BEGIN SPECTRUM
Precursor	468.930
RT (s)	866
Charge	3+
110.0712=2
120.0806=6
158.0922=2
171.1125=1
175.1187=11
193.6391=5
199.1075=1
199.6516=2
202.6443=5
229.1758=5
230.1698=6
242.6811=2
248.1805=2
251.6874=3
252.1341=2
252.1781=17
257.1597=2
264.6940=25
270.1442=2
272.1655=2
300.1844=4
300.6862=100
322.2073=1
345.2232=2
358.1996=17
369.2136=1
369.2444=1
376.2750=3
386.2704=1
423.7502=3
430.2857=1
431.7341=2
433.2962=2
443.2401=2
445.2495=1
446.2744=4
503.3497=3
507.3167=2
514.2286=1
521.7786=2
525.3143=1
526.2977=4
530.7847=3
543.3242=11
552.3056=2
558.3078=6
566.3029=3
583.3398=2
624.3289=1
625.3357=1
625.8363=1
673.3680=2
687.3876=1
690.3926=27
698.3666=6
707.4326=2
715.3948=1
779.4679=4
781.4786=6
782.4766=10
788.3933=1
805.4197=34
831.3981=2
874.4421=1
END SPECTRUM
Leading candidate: (+229.16)-RVN(+0.98)DFPTAVR [98%]
Molecular formula: C59[13C]4H102N17[15N]O18; Share of listed intensity explained: 68%; Bond coverage: 8 of 9; Protein's organism: Chaetomium thermophilum; Precursor neutral mass: 1403.768 Da; Stretches of unproven order: V2-N3
Peak labels: 120.08 [immonium F]; 158.09 [y(1)-NH3]; 171.11 [AV internal]; 175.12 [y(1)]; 193.64 [b(1)^2]; 199.11 [PT internal]; 230.17 [intact tag]; 252.13 [PTA-H2O internal]; 257.16 [y(2)-NH3]; 270.14 [PTA internal]; 272.17 [y(5)^2]; 300.69 [b(3)^2]; 345.22 [y(3)]; 358.20 [b(4)^2]; 369.21 [PTAV internal]; 386.27 [b(1)]; 431.73 [b(5)^2]; 446.27 [y(4)]; 521.78 [b(7)-H2O^2]; 525.31 [y(5)-H2O]; 526.30 [y(5)-NH3]; 530.78 [b(7)^2]; 543.32 [y(5)]; 566.30 [b(8)^2]; 583.34 [b(3)-NH3]; 673.37 [y(6)-NH3]; 690.39 [y(6)]; 698.37 [b(4)-NH3]; 715.39 [b(4)]; 788.39 [y(7)-NH3]; 805.42 [y(7)]

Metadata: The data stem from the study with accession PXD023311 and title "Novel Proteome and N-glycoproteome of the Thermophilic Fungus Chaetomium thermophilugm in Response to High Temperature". Organism of origin: Thermochaetoides thermophila. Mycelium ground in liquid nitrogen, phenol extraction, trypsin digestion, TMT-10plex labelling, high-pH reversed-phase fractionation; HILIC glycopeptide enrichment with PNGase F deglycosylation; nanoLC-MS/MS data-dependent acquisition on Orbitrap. Sample conditions: strain: CGMCC 3.17990; material: mycelium; medium: CCM medium; time: 3 days growth; temperature: 30, 50 and 55 °C mixed in one TMT set; fraction: 3. Digestion: trypsin. Which instrument and fragmentation? Q Exactive Plus and HCD.